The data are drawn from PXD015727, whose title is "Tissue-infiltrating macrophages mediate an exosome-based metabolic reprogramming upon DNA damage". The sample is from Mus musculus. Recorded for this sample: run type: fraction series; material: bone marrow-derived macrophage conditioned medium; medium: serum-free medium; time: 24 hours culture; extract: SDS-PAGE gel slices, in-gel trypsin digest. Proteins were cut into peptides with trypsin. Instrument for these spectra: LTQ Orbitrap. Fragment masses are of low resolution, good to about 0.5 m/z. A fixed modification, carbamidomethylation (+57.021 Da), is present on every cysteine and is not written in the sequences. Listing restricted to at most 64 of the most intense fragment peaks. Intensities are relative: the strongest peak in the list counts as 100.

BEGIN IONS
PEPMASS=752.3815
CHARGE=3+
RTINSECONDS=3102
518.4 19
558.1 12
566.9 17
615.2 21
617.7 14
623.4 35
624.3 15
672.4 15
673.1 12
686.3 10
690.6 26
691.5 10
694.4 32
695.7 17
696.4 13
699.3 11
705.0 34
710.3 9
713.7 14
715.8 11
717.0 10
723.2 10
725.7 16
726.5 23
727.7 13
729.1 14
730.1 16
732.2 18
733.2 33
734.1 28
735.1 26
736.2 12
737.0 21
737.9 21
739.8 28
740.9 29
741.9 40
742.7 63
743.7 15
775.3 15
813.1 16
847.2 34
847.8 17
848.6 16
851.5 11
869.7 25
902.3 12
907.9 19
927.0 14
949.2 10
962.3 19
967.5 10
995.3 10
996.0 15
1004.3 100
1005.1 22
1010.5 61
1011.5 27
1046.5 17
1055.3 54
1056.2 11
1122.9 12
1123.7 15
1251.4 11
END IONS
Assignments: y4 = 518.4, y8 = 1010.5, y9 +L = 1123.7, y11++ +QQ = 690.6, b9++ = 566.9, b10++ +L = 623.4, b11++ +Y = 705.0, b13++ +DT = 813.1, b14++ +L = 869.7, b16++ +NA = 962.3, b17++ +W = 1055.3, b6-H2O = 672.4, y7 or y13++ = 847.2, y16++ or b8 = 1004.3, y8 isotope = 1011.5
Candidate sequences:
- TFGKQQWQQLYDTLNAWK | almost certain
Modified residues: none
Calculated monoisotopic mass: 2254.1171 Da
Mass error: +2.5 ppm
Bonds covered: 8 of 17
Precursor neutral mass: 2254.123 Da
Stretches of unproven order: T1-W7, D12-T13, N15-A16